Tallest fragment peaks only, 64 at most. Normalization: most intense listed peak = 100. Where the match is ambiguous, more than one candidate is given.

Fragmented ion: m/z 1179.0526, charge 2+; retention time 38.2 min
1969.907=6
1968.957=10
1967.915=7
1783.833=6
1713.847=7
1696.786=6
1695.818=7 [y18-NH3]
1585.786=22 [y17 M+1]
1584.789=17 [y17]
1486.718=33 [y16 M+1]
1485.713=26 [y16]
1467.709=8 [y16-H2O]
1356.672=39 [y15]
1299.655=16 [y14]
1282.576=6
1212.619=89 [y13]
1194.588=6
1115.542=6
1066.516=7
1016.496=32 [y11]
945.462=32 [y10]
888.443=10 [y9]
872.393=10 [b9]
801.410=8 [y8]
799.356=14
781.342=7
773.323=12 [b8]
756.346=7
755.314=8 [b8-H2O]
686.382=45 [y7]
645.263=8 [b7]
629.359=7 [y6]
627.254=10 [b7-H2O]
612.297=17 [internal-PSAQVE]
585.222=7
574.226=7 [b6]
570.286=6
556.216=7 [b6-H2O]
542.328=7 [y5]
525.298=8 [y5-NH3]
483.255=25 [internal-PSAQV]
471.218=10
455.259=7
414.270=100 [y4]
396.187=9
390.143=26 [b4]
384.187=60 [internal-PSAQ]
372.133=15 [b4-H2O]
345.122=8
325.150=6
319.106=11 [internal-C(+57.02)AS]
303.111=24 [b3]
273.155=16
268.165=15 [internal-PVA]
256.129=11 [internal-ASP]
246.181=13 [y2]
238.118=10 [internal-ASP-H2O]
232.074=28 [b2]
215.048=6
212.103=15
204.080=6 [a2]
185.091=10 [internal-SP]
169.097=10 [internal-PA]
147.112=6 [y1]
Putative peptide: AC(+57.02)ASPSAQVEGSPVAGSDGSQPAVK (confidence 99%)
Mods: carbamidomethylation on C2 | Elemental formula: C96H157N29O38S | Theoretical neutral mass: 2356.0965 Da | Matched intensity: 82% | Organism: Homo sapiens | Precursor neutral mass: 2356.091 Da | Residues whose order the peaks leave open: A1-C2, P5-S6, P13-V14, P22-A23

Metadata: Sample from Homo sapiens. Conditions of this sample: clinical group: histologically normal; time: adult; material: testis; extract: basic reversed-phase peptide fractionation; method: basic reversed-phase fractionation, LTQ Orbitrap Elite; fraction: 18. The peptides come from proteins digested with trypsin. Frag. method: HCD.